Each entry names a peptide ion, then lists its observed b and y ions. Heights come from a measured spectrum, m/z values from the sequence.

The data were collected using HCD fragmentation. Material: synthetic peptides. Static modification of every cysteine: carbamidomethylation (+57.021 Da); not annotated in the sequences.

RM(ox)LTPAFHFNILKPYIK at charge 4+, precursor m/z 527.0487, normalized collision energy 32
147.113 (311) y1, 259.641 (378) b4(2+), 260.197 (216) y2
260.660 (216) y4(2+), 304.144 (243) b2, 308.168 (27) b5(2+)
324.708 (27) y5(2+), 343.686 (14) b6(2+), 381.250 (27) y6(2+)
417.228 (392) b3, 423.260 (81) y3, 424.920 (135) y10(3+)
473.943 (122) y11(3+), 485.750 (203) b8(2+), 494.813 (27) y8(2+)
518.276 (473) b4, 520.313 (1000) y4, 529.973 (311) y13(3+)
559.284 (162) b9(2+), 561.645 (27) b14(3+), 568.347 (149) y9(2+)
615.328 (68) b5, 615.999 (81) b15(3+), 616.306 (946) b10(2+)
636.877 (419) y10(2+), 648.408 (392) y5, 653.694 (41) b16(3+)
672.848 (581) b11(2+), 686.365 (257) b6, 710.411 (243) y11(2+)
729.390 (162) b12(2+), 745.930 (149) y12(2+), 761.492 (135) y6
793.437 (54) b13(2+), 794.456 (581) y13(2+), 833.434 (162) b7
874.576 (41) y7, 923.495 (14) b15(2+), 988.619 (68) y8
1135.687 (81) y9

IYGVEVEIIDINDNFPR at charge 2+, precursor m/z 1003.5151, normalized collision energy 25
175.119 (40) y1, 272.172 (240) y2, 277.155 (170) b2
334.176 (310) b3, 419.240 (90) y3, 433.245 (180) b4
533.283 (140) y4, 562.287 (290) b5, 648.310 (110) y5
661.356 (270) b6, 762.353 (460) y6, 790.398 (430) b7
865.441 (10) y15(2+), 875.437 (340) y7, 903.482 (430) b8
946.973 (40) y16(2+), 990.464 (940) y8, 1016.566 (150) b9
1103.548 (1000) y9, 1131.593 (170) b10, 1216.632 (590) y10
1244.677 (70) b11, 1345.675 (740) y11, 1444.743 (340) y12
1573.786 (360) y13, 1672.854 (10) y14, 1729.875 (80) y15
1734.859 (20) b15

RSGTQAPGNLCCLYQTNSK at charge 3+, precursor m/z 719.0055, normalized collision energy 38
147.113 (90) y1, 234.145 (190) y2, 265.638 (20) b5(2+)
301.156 (70) b6(2+), 348.188 (170) y3, 402.210 (70) b4
435.215 (20) b9(2+), 449.235 (400) y4, 491.757 (230) b10(2+)
530.268 (400) b5, 577.294 (200) y5, 601.305 (1000) b6
740.357 (340) y6, 755.379 (180) b8, 853.441 (160) y7
869.422 (610) b9, 982.506 (150) b10, 1013.472 (190) y8
1142.537 (40) b11, 1173.503 (100) y9, 1286.587 (20) y10